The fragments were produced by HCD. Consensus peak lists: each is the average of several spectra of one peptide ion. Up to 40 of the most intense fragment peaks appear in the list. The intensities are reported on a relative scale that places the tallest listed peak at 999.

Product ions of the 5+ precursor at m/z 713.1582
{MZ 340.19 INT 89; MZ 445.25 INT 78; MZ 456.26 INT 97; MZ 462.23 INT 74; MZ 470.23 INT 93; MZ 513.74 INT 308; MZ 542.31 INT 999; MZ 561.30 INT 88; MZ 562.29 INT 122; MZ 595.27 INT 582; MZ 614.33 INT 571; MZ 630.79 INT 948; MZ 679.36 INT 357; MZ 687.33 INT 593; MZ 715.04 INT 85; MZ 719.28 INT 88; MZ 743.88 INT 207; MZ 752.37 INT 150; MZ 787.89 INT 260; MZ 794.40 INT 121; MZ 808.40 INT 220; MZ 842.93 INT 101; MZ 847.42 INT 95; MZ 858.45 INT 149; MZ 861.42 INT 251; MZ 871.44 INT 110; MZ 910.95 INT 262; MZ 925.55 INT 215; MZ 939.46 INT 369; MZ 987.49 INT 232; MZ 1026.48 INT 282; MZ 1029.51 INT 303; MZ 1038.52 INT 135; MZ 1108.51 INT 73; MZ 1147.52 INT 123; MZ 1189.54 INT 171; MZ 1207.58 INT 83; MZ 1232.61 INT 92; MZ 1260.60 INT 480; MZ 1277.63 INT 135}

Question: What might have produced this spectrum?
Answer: RAVEGTPFEC(+57.02)LKDAFVGPTLIAYSMEHPGAAAR
Confidence: 99%

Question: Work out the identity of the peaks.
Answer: y5 at 445.25, y6 at 542.31, y7 at 679.36, y7++ at 340.19, y8 at 808.40, y9++ at 470.23, y10 at 1026.48, y10++ at 513.74, y11 at 1189.54, y11++ at 595.27, y13++ at 687.33, y14++ at 743.88, y15++ at 794.40, y16++ at 842.93, y16+++ at 562.29, y17++ at 871.44, b4 at 456.26, b6 at 614.33, b8 at 858.45, b9 at 987.49, b10 at 1147.52, b11 at 1260.60, b13++ at 752.37, b14++ at 787.89, b15++ at 861.42, b16++ at 910.95, b19++ at 1038.52, b19-H2O++ at 1029.51, a11 at 1232.61, internal-KDAF at 462.23

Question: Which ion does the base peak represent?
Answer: m/z 542.31 is assigned as y6, that is, the last 6 residues (PGAAAR), charge 1+.

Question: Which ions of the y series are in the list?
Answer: y5, y6, y7, y8, y9, y10, y11, y13, y14, y15, y16 and y17.

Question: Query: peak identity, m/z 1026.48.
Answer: m/z 1026.48 corresponds to y10, i.e. the last 10 residues (SMEHPGAAAR), charge 1+.